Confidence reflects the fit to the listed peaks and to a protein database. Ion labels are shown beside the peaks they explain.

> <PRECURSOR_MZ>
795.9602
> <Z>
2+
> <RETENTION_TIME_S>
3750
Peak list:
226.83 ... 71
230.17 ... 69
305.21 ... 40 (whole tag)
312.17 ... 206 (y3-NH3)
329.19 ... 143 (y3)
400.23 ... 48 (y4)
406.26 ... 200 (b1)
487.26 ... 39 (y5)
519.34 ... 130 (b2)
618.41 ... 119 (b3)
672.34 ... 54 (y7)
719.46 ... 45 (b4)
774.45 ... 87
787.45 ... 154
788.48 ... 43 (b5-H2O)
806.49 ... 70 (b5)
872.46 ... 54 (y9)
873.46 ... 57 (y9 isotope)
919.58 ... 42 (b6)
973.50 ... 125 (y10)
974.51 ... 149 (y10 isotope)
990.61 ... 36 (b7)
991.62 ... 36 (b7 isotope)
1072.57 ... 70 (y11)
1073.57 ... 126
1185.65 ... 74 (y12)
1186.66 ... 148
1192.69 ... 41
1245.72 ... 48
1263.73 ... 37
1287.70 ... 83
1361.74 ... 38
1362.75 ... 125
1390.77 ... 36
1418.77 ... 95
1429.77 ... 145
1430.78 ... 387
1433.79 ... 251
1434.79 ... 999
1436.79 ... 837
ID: [TMTpro]-TLVTSIANSAPGR (0.99)
Modified residues: a TMTpro tag on the N-terminus
Monoisotopic mass: 1589.9062 Da
Intensity explained: 32%
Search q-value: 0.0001

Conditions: Enzyme used for proteolysis: trypsin. The data come from Orbitrap Fusion Lumos.